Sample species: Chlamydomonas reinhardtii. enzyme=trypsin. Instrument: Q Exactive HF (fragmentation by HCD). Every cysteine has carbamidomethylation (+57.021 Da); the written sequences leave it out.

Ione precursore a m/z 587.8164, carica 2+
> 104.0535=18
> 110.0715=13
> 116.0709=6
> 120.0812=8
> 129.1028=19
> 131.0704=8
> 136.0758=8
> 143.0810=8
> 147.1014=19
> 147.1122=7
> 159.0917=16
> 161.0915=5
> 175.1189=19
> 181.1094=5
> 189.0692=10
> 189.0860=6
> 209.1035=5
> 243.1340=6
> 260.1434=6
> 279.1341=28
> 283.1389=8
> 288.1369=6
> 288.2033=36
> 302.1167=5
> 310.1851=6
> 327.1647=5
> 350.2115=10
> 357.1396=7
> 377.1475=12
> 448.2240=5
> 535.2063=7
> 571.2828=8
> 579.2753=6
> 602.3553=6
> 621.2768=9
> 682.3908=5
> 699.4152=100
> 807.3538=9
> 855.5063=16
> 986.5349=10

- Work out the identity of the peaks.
  175.1189 is y1, 602.3553 is y5, 699.4152 is y6, 350.2115 is y6 2+, 855.5063 is y8, 986.5349 is y9, 189.0860 is b2, 377.1475 is b4, 682.3908 is y6-NH3, 302.1167 is b3-H2O, 161.0915 is a2, 189.0692 is MG internal, 288.1369 is MGV internal, 104.0535 is imm. M

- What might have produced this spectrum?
  STMGVPTLVNR - confident, 99%

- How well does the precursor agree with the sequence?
  By calculation the m/z is 587.8161, which means an error of +0.6 ppm.

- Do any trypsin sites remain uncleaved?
  No.

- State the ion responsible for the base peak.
  What appears at m/z 699.4152 is y6, namely the last 6 residues (PTLVNR), charge 1+.

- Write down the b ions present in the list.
  b2 and b4.